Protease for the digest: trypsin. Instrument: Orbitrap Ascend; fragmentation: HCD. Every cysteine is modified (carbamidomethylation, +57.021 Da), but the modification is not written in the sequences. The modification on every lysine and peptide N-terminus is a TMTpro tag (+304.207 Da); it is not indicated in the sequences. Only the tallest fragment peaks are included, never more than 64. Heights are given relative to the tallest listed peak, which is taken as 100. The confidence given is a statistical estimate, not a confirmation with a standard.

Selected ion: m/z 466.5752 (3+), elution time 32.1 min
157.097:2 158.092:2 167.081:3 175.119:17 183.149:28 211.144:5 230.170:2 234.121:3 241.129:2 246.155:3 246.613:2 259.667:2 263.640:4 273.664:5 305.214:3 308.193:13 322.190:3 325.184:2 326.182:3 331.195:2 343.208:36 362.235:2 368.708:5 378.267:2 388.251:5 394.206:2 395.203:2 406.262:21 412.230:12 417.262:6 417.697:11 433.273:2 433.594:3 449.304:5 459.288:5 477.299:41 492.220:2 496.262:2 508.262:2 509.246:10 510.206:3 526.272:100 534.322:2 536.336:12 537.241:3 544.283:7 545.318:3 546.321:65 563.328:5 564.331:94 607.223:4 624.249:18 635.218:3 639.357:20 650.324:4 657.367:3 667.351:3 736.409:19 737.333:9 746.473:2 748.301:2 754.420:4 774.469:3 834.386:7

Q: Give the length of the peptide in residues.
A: It has 10 residues.

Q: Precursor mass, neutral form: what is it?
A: Mass (neutral) 1396.704 Da, computed as (m/z − 1.00728) × 3.

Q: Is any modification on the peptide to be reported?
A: Yes, list phosphorylation on S7.

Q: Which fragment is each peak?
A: 175.119 is y1 +R; 246.155 is y2 +A; 343.208 is y3 +P; 510.206 is y4 +S[+79.9663]; 624.249 is y5 +N; 737.333 is y6 +I; 834.386 is y7 +P; 417.697 is y7²⁺; 406.262 is b1 +T; 477.299 is b2 +A; 564.331 is b3 +S; 774.469 is b5 +PI; 158.092 is y1-NH3; 326.182 is y3-NH3; 412.230 is y4-H3PO4; 526.272 is y5-H3PO4; 607.223 is y5-NH3; 263.640 is y5-H3PO4²⁺; 639.357 is y6-H3PO4; 736.409 is y7-H3PO4; 368.708 is y7-H3PO4²⁺; 459.288 is b2-H2O; 546.321 is b3-H2O; 378.267 is a1; 449.304 is a2; 536.336 is a3; 746.473 is a5; 183.149 is internal-PI-CO; 211.144 is internal-PI; 325.184 is internal-PIN; 305.214 is tag ion

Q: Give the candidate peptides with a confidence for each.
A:
1. TASPINS[+79.9663]PAR [very high, 99%]

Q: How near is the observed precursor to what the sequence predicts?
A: Calculated m/z: 466.5752; error: +0.1 ppm.

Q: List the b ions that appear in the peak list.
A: b1, b2, b3 and b5.